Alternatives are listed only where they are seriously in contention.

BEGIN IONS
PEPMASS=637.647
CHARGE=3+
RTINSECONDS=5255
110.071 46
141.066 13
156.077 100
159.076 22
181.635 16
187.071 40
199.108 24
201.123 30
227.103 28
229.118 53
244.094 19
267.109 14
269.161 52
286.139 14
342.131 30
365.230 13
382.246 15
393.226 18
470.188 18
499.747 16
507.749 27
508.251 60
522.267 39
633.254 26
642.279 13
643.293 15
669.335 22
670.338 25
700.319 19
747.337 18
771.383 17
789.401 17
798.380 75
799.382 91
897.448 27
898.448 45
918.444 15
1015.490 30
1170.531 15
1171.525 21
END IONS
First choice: GVVHEFEVPEDQYILH - 0.99
Elemental formula: C88H127N21O27
Calculated mass: 1909.9210 Da
Explained intensity: 42%
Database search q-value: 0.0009
Species: Arabidopsis thaliana
Measured neutral mass: 1909.919 Da
Termini: one end was not made by the enzyme
Stretches of unproven order: G1-H4, P9-Y13
Fragment annotation:
110.07: imm. H
156.08: y1
269.16: y2
342.13: internal PED
365.23: a4
382.25: y3
393.23: b4
470.19: internal PEDQ
507.75: y8++
522.27: b5
633.25: internal PEDQY
669.34: b6
798.38: b7
897.45: b8

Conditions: Sample species: Arabidopsis thaliana. The sample: genotype: DCS2 overexpression (YFP tag); treatment: immunoprecipitation bait DCS2 (YFP tag). Digestion enzyme: trypsin. Peptides were fragmented with HCD and the spectra were recorded on Orbitrap Fusion.